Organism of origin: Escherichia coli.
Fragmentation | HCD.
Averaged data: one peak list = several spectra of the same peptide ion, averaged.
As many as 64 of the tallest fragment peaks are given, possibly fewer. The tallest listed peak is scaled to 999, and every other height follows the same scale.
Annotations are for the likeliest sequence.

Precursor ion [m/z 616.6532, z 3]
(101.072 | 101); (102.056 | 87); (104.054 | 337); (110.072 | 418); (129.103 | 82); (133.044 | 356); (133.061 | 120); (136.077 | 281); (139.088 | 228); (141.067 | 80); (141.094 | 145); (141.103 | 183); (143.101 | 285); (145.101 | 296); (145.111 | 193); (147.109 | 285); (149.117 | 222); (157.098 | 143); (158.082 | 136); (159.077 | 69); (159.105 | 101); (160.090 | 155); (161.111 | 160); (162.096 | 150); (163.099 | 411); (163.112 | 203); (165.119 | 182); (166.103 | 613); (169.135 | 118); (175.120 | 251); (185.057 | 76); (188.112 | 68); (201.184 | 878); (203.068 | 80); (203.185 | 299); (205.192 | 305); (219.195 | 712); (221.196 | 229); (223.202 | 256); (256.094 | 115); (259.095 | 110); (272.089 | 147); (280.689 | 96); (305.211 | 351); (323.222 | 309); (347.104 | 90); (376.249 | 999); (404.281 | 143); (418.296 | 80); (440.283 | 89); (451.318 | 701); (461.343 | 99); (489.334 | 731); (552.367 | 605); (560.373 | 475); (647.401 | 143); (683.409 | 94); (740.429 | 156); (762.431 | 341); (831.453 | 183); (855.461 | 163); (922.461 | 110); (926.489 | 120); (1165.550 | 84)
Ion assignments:
- y1, 451.318
- y2, 552.367
- y3, 683.409
- y4, 740.429
- y5, 855.461
- y6, 926.489
- b1, 376.249
- b2, 489.334
- b3, 560.373
- b4, 647.401
- b5, 762.431
- b6, 922.461
- b9, 1165.550
- a2, 461.343
- int. DC[+57.0215]A, 347.104
- immonium M, 104.054
- immonium C(cam), 133.044
- whole tag, 305.211
Shortlist:
* [+304.2054]-AIASDC[+57.0215]ADGMTK[+304.2054] - 99%
Elemental formula: C62[13C]14H130N20[15N]2O26S2; Calculated monoisotopic mass: 1846.9378 Da; Explained intensity: 38%; Bond coverage: 11 of 11; Protein match: Dihydrolipoyl dehydrogenase (lpdA, P0A9P0); Residues: 387-398; Taxon: Escherichia coli; Residues the ladder does not order: none